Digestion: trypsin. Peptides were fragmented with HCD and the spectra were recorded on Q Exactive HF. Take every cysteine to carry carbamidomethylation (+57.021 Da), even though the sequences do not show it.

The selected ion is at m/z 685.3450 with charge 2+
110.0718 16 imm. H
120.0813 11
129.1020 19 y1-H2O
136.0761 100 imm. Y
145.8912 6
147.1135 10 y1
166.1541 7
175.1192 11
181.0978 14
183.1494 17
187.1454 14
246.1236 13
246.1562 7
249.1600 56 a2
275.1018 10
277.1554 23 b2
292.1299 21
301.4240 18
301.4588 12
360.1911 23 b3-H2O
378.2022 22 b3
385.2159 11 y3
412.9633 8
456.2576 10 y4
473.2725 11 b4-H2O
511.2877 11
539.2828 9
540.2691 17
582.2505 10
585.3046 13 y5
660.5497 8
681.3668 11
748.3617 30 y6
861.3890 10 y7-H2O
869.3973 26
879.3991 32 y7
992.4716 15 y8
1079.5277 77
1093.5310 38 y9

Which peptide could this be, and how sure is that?
LYTLMYEAHTK
Certainty: very high
Other contenders: nothing close

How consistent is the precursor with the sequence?
The m/z should be 685.3447 in theory, so the error is +0.5 ppm.

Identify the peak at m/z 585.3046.
For m/z 585.3046, the assignment is y5: the last 5 residues (EAHTK), charge 1+.

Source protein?
Sucrase-isomaltase, intestinal (si, A0AC58HWA7), residues 1576 to 1586.

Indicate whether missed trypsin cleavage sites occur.
No, none.